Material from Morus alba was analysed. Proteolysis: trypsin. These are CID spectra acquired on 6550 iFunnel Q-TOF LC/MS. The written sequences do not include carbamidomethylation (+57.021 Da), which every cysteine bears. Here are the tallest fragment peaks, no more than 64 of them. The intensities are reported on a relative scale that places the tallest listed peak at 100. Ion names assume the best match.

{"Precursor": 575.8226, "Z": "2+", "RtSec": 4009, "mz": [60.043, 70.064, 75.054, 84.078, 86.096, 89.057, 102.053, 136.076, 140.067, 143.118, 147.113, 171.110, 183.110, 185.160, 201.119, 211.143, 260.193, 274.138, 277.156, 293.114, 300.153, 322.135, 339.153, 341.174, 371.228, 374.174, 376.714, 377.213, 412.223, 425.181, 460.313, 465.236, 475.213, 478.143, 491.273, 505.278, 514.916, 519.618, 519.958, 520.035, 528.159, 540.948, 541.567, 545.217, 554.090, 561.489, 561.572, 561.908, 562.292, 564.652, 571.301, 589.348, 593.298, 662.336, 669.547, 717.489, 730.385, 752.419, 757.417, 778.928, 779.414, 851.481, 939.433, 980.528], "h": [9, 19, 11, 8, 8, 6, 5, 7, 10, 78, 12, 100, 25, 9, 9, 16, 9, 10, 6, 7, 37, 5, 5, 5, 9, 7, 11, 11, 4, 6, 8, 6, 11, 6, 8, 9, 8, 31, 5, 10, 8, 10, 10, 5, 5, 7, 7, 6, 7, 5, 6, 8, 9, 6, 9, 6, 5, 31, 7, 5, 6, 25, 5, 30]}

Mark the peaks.
147.113 = y1, 260.193 = y2, 460.313 = y4, 589.348 = y5, 752.419 = y6, 376.714 = y6++, 851.481 = y7, 980.528 = y8, 171.110 = b2, 300.153 = b3, 562.292 = b5, 143.118 = a2, 293.114 = YE internal, 86.096 = immonium L/I, 136.076 = immonium Y

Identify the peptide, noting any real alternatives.
GIEVYESIIK (high)

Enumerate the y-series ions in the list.
y1, y2, y4, y5, y6, y7 and y8.